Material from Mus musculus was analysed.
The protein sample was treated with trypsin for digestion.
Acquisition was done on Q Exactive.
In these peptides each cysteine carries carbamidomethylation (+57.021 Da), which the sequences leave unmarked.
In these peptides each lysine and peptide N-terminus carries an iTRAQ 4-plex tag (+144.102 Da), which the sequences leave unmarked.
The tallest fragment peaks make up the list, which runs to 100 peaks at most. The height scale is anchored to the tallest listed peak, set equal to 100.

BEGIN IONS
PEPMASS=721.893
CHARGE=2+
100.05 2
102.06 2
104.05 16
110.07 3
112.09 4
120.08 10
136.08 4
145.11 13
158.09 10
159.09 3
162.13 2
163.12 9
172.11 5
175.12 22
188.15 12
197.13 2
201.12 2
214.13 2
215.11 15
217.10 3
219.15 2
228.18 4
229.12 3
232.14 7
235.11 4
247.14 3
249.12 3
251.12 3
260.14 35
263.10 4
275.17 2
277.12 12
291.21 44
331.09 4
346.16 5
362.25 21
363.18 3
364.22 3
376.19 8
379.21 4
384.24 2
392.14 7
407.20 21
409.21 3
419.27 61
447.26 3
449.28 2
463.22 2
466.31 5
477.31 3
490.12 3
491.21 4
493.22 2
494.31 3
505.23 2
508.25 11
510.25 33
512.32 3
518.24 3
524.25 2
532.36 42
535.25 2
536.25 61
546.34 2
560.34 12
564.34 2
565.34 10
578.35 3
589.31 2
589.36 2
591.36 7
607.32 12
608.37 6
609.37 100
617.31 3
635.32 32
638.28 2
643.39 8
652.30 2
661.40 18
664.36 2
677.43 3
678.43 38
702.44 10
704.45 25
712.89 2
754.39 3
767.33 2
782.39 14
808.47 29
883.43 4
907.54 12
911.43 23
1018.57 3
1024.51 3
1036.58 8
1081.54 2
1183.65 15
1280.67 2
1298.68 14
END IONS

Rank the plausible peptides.
N[+0.9840]FEVFEIGAK 0.99

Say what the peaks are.
| m/z | ion |
|---|---|
| 536.25 | b3 |
| 419.27 | y3 |
| 291.21 | y1 |
| 532.36 | y4 |
| 260.14 | b1 |
| 635.32 | b4 |
| 808.47 | y6 |
| 911.43 | b6 |
| 407.20 | b2 |
| 362.25 | y2 |
| 661.40 | y5 |
| 1183.65 | y9 |
| 782.39 | b5 |
| 145.11 | tag ion |
| 277.12 | internal-FE |
| 907.54 | y7 |
| 607.32 | a4 |
| 508.25 | a3 |
| 120.08 | Imm-F |
| 643.39 | y5-H2O |
| 1036.58 | y8 |
| 376.19 | internal-FEV |
| 232.14 | a1 |
| 379.21 | a2 |
| 883.43 | a6 |
| 518.24 | b3-H2O |
| 754.39 | a5 |
| 247.14 | internal-VF |
| 1024.51 | b7 |
| 1018.57 | y8-H2O |
| 229.12 | internal-EV |
| 249.12 | internal-FE-CO |
| 617.31 | b4-H2O |
| 1081.54 | b8 |
| 505.23 | internal-EVFE |
| 219.15 | internal-VF-CO |
| 712.89 | precursor-H2O 2+ |
| 201.12 | internal-EV-CO |
| 102.06 | Imm-E |

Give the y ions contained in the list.
y1, y2, y3, y4, y5, y6, y7, y8 and y9.